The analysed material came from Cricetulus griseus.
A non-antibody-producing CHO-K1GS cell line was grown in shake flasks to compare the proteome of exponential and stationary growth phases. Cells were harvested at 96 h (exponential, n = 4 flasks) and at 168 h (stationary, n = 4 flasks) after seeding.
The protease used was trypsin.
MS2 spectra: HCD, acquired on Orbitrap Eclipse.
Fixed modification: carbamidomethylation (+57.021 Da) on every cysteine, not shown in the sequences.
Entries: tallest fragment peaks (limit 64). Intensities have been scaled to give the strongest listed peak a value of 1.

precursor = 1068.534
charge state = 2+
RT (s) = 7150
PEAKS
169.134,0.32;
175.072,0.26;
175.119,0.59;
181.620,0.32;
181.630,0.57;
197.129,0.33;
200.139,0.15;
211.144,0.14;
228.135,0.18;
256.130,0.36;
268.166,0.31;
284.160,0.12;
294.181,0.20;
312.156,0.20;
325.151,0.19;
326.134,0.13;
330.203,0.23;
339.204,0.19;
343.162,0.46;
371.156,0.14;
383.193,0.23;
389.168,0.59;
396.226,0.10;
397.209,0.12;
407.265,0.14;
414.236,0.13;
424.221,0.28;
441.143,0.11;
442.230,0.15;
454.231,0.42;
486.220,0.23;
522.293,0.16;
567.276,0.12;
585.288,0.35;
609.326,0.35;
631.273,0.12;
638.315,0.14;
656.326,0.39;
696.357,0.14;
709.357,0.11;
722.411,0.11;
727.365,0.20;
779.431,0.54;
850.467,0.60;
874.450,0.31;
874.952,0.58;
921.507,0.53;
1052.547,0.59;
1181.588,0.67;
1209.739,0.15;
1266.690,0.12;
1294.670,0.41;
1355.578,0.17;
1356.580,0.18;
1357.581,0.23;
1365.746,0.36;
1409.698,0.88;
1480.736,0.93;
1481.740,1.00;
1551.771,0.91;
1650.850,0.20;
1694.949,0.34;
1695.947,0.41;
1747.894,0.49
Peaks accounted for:
294.181,y2 +FK
407.265,y3 +I
522.293,y4 +D
609.326,y5 +S
722.411,y6 +L
779.431,y7 +G
850.467,y8 +A
921.507,y9 +A
1052.547,y10 +M
1181.588,y11 +E
1294.670,y12 +L
1409.698,y13 +D
1480.736,y14 +A
1551.771,y15 +A
1650.850,y16 +V
1747.894,y17 +P
874.450,y17^2
175.072,b2 +SS
389.168,b4 +VD
486.220,b5 +P
585.288,b6 +V
656.326,b7 +A
727.365,b8 +A
256.130,b3-18
371.156,b4-18
567.276,b6-18
638.315,b7-18
709.357,b8-18
169.134,int(PV-28)
197.129,int(PV)
268.166,int(PVA)
312.156,int(VDP)
339.204,int(PVAA)
383.193,int(DPVA)
454.231,int(PVAAD)
874.952,y17^2 M+1
1481.740,y14 M+1
Rank 1: SSVDPVAADLEMAAGLSDIFK, 99%
Calculated monoisotopic mass: 2135.0456 Da | Explained intensity: 70% | Bonds covered: 17 of 20 | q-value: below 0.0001 | Protein: Coiled-coil domain containing 127 (Ccdc127, G3IFX2) | Protein positions: 194-214 | Observed mass: 2135.053 Da